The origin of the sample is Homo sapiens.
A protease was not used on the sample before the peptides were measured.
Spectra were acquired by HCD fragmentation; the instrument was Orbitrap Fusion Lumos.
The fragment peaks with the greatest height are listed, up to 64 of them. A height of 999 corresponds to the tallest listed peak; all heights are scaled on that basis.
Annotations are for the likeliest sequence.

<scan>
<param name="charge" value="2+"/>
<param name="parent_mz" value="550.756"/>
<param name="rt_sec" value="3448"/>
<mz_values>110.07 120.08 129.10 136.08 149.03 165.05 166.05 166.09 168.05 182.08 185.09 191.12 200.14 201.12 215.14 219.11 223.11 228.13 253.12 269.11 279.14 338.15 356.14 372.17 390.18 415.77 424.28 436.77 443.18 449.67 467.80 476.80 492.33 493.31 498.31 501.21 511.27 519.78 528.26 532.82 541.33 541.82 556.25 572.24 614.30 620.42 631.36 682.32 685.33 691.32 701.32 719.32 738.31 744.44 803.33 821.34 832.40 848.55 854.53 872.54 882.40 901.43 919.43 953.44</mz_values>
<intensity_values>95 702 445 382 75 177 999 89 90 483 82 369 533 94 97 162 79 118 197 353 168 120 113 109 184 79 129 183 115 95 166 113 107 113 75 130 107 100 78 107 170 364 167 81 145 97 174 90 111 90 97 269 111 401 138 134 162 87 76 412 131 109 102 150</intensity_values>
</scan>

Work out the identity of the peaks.
y1 = 182.08, y2 = 269.11, y5 = 682.32, y7 = 882.40, y8 = 953.44, b2 = 219.11, b5 = 556.25, b6 = 719.32, b7 = 832.40, b8 = 919.43, b8-H2O = 901.43, a2 = 191.12, a5 = 528.26, a6 = 691.32, internal EAH = 338.15, internal AHY = 372.17, internal EAHY = 501.21, imm. H = 110.07, imm. F = 120.08, imm. Y = 136.08

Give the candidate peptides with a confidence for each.
FAEAHYLSY
Confidence in the match: firm
Competing matches: none found

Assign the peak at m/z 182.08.
The peak at m/z 182.08 comes from y1, that is, the last residue (Y), charge 1+.

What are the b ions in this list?
b2, b5, b6, b7 and b8.

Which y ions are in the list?
y1, y2, y5, y7 and y8.